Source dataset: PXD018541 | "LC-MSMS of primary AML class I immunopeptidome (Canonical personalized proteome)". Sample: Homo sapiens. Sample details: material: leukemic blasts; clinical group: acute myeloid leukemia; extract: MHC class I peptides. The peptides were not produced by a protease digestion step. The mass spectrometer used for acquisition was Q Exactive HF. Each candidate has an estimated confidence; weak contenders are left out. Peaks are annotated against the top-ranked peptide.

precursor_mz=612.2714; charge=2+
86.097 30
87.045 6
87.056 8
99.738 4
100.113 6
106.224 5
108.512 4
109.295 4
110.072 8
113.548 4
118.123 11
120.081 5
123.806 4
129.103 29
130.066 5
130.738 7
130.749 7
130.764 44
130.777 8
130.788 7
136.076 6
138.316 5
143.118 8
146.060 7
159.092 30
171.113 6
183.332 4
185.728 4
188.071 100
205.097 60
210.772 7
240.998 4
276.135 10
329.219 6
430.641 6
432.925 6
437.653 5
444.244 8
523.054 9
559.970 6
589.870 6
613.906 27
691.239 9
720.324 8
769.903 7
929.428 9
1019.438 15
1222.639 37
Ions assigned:
mz,ion
205.10,y1
276.14,y2
329.22,b3
444.24,b4
720.32,b6
1019.44,b9
86.10,L/I immonium
87.06,N immonium
159.09,W immonium
Candidate sequences:
1. KSIDEM(+15.99)NNAW (prob. 99%)
Modifications: oxidation on M6; Mass error: -0.5 ppm; Protein: Microtubule-actin cross-linking factor 1, isoforms 6/7 (MACF1, O94854); Residues: 2212-2221; Neutral mass: 1222.528 Da; Residues whose order the peaks leave open: K1-I3, E5-M6